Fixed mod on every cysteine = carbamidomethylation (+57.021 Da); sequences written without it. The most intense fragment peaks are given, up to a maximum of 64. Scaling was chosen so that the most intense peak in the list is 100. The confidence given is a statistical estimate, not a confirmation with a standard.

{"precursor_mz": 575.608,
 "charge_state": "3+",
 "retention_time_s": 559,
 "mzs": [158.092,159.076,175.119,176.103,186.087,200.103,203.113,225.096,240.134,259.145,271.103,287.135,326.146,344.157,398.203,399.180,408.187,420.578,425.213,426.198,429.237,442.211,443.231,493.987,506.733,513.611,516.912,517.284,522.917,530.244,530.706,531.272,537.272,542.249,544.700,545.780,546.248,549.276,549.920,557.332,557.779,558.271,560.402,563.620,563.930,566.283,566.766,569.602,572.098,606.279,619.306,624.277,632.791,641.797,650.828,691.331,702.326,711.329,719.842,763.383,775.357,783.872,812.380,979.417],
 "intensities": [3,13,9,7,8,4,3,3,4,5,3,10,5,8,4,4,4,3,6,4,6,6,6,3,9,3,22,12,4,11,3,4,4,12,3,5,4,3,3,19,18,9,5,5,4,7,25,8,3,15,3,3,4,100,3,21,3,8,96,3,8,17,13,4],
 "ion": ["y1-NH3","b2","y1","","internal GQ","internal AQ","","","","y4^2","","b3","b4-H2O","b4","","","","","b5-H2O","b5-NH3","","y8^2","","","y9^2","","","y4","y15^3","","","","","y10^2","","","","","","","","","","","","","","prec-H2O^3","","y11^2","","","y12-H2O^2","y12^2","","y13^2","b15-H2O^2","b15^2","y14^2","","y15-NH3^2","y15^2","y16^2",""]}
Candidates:
- TGQGVAQAEGHGDRGER, 99%
Calculated mass: 1723.7986 Da | From protein: 1-phosphatidylinositol 4-kinase (TGME49_296010, A0A125YNS4) | Organism: Toxoplasma gondii | Observed mass: 1723.802 Da | Residues whose order the peaks leave open: G10-D13, R14-G15

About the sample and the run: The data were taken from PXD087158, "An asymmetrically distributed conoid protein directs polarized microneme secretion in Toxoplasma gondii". Organism of origin: Toxoplasma gondii ME49. Recorded for this sample: extract: streptavidin enrichment of biotinylated proteins, in-gel tryptic digest. Enzyme used for proteolysis: trypsin.